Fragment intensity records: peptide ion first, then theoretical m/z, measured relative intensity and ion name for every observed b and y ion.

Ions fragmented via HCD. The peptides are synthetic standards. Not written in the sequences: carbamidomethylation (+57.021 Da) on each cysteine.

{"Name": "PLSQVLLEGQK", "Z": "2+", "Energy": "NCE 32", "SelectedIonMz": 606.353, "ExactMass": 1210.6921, "Mz": [147.113, 211.144, 275.171, 298.176, 332.193, 426.235, 461.235, 525.303, 574.320, 638.387, 687.404, 751.471, 786.472, 880.514, 914.531, 1001.563, 1114.647], "I": [110, 539, 40, 200, 340, 190, 290, 160, 310, 90, 430, 30, 300, 20, 130, 999, 230], "label": ["y1", "b2", "y2", "b3", "y3", "b4", "y4", "b5", "y5", "b6", "y6", "b7", "y7", "b8", "y8", "y9", "y10"]}

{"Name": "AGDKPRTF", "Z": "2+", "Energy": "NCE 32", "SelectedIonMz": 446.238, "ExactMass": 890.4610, "Mz": [129.066, 166.086, 244.093, 267.134, 313.174, 324.695, 363.698, 382.208, 410.719, 423.235, 520.288, 648.383, 763.410, 820.431], "I": [80, 20, 40, 20, 20, 100, 20, 50, 210, 40, 999, 160, 80, 80], "label": ["b2", "y1", "b3", "y2", "b6^2", "y5^2", "b7^2", "y6^2", "y7^2", "y3", "y4", "y5", "y6", "y7"]}

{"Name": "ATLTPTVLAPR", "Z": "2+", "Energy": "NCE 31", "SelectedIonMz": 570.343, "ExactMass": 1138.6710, "Mz": [173.092, 272.172, 286.176, 343.209, 377.235, 387.224, 427.758, 456.293, 555.361, 656.409, 753.462, 854.509, 967.594], "I": [90, 40, 30, 70, 250, 120, 50, 100, 70, 80, 999, 190, 80], "label": ["b2", "y2", "b3", "y3", "y7^2", "b4", "y8^2", "y4", "y5", "y6", "y7", "y8", "y9"]}

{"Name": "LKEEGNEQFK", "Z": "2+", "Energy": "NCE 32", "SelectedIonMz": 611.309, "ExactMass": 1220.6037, "Mz": [147.113, 242.186, 294.181, 371.229, 400.693, 422.240, 500.271, 551.282, 554.767, 665.325, 722.347, 800.378, 851.389, 928.437, 980.432, 1075.505, 1108.527], "I": [110, 300, 160, 170, 10, 90, 30, 60, 709, 40, 300, 20, 320, 40, 999, 20, 50], "label": ["y1", "b2", "y2", "b3", "b7^2", "y3", "b4", "y4", "y9^2", "y5", "y6", "b7", "y7", "b8", "y8", "b9", "y9"]}

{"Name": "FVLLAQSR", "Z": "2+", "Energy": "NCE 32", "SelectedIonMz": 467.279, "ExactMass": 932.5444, "Mz": [175.119, 247.144, 262.151, 360.228, 390.210, 461.247, 574.331, 687.415, 786.483], "I": [50, 370, 30, 70, 70, 420, 450, 999, 80], "label": ["y1", "b2", "y2", "b3", "y3", "y4", "y5", "y6", "y7"]}

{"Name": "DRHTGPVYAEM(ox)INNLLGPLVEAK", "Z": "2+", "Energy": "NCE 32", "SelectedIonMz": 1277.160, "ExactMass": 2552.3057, "Mz": [218.150, 272.135, 347.193, 446.261, 656.398, 713.419, 714.400, 763.385, 807.870, 826.503, 864.412, 920.954, 926.448, 939.587, 949.465, 997.485, 1022.543, 1054.533, 1104.068, 1126.528, 1167.673, 1168.589, 1204.107, 1219.647, 1727.817, 1840.901, 1897.922], "I": [130, 110, 190, 230, 490, 999, 170, 120, 220, 370, 360, 210, 180, 100, 270, 200, 160, 310, 240, 170, 130, 300, 150, 200, 80, 240, 220], "label": ["y2", "b2", "y3", "y4", "y6", "y7", "y13^2", "b7", "b14^2", "y8", "b15^2", "b16^2", "b8", "y9", "b17^2", "b9", "y19^2", "b19^2", "b20^2", "b10", "y11", "b21^2", "b22^2", "y22^2", "b15", "b16", "b17"]}

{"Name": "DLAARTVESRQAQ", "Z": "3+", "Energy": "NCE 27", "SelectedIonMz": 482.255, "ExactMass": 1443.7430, "Mz": [147.076, 229.118, 300.155, 537.786, 573.305, 589.305, 608.823, 628.341, 649.844, 718.348], "I": [20, 90, 10, 20, 170, 30, 999, 20, 30, 40], "label": ["y1", "b2", "b3", "y9^2", "y10^2", "y5", "y11^2", "b6", "b12^2", "y6"]}

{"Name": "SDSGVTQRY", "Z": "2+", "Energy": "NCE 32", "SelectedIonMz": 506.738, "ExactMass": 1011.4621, "Mz": [182.081, 203.066, 290.098, 338.182, 347.120, 446.188, 466.241, 567.289, 666.357, 723.378, 810.410, 925.437], "I": [100, 350, 50, 60, 60, 30, 140, 999, 180, 380, 519, 50], "label": ["y1", "b2", "b3", "y2", "b4", "b5", "y3", "y4", "y5", "y6", "y7", "y8"]}

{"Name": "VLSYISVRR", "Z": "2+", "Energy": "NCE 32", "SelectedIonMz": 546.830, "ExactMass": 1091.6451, "Mz": [175.119, 213.160, 259.164, 300.192, 315.706, 331.220, 397.238, 430.288, 440.754, 463.255, 497.296, 517.320, 576.339, 630.405, 793.468, 880.500, 918.541, 993.584], "I": [999, 739, 30, 300, 70, 50, 200, 60, 919, 100, 789, 450, 30, 280, 200, 709, 380, 80], "label": ["y1", "b2", "y4^2", "b3", "y5^2", "y2", "y6^2", "y3", "y7^2", "b4", "y8^2", "y4", "b5", "y5", "y6", "y7", "b8", "y8"]}

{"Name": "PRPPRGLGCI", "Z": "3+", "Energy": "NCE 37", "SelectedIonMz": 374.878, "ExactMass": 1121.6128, "Mz": [132.102, 254.161, 292.133, 302.688, 331.198, 351.214, 387.740, 416.251, 496.266, 604.368, 661.389, 831.495], "I": [360, 999, 20, 200, 240, 80, 160, 829, 30, 20, 10, 50], "label": ["y1", "b2", "y2", "b5^2", "b6^2", "b3", "b7^2", "b8^2", "b9^2", "b5", "b6", "b8"]}